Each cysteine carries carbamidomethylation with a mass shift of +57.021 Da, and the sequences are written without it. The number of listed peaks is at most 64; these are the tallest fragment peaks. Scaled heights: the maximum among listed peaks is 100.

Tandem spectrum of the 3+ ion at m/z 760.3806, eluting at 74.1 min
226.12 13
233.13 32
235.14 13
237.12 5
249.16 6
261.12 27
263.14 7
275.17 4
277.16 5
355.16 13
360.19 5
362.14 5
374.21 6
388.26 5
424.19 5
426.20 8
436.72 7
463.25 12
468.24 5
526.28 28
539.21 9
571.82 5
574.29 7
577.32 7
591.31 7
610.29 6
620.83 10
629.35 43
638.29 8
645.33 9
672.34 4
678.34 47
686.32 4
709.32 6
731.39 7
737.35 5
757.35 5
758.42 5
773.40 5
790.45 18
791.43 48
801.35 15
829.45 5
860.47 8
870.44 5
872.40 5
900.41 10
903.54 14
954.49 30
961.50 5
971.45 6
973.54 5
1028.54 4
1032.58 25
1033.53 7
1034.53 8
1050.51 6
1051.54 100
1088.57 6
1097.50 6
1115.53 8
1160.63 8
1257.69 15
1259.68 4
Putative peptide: YVYIM[Oxidation]DVASGIPYISQTQSK
Match confidence: secure
Mods: oxidation on M5 | Calculated monoisotopic mass: 2278.1191 Da | Mass error: +0.4 ppm | Order not shown by the fragments: Y1-V2, I4-M5, S9-I11, T17-K20
Fragment annotation:
233.13 → internal-PY-CO
235.14 → a2
249.16 → internal-YI-CO
261.12 → internal-PY
263.14 → b2
277.16 → internal-YI
362.14 → internal-M[Oxidation]DV
374.21 → internal-IPY
424.19 → internal-YIM[Oxidation]
426.20 → b3
463.25 → y4
526.28 → y9 2+
574.29 → y5-NH3
591.31 → y5
678.34 → y6
686.32 → b5
737.35 → b6-CH4SO
791.43 → y7
801.35 → b6
900.41 → b7
954.49 → y8
971.45 → b8
1033.53 → y9-H2O
1034.53 → y9-H2O 13C
1051.54 → y9
1097.50 → b10-H2O

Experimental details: The sample was taken from Segatella baroniae B14. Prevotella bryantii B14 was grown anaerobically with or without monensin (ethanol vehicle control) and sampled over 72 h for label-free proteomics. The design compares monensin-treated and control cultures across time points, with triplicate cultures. Sample details: strain: B14; material: cells; medium: M2-B. Digestion enzyme: trypsin. Instrument = Q Exactive HF; fragmentation = HCD.